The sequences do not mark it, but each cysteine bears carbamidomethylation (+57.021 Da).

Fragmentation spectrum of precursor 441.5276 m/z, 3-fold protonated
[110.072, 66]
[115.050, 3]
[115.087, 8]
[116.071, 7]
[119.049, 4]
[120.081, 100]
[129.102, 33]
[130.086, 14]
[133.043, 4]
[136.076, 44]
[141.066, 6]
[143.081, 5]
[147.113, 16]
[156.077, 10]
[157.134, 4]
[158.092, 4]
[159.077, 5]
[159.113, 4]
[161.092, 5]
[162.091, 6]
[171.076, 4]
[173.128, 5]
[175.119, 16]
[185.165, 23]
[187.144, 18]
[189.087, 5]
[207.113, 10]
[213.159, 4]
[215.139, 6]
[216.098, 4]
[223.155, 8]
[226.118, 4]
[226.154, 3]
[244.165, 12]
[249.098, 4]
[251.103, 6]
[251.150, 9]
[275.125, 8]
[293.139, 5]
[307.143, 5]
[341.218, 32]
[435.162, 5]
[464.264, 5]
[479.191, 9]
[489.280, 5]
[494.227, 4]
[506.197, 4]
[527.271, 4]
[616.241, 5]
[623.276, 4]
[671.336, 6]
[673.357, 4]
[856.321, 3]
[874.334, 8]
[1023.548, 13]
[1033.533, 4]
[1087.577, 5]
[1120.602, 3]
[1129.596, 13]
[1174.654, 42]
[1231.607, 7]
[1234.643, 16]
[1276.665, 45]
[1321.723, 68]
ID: FSTIEEHGCDK
How sure: 90%
Intensity explained: 33%; Bonds covered: 4 of 10; Residues the ladder does not order: F1-I4, G8-D10
Labelled peaks: 110.072 -> immonium H, 120.081 -> immonium F, 129.102 -> y1-H2O, 130.086 -> y1-NH3, 133.043 -> immonium C(cam), 147.113 -> y1, 207.113 -> a2, 479.191 -> y4, 616.241 -> y5, 856.321 -> y7-H2O, 874.334 -> y7

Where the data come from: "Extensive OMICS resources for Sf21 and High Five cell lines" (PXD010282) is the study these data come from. The study covers Spodoptera frugiperda and Trichoplusia ni. The sample: strain: Sf21; material: cells; extract: tryptic peptides, high pH reversed-phase prefractionated; method: MaxQuant Andromeda peak list, HCD FTMS. Digestion: trypsin. Peaks come from MaxQuant's processed lists, in which most multiply charged fragments are given as 1+.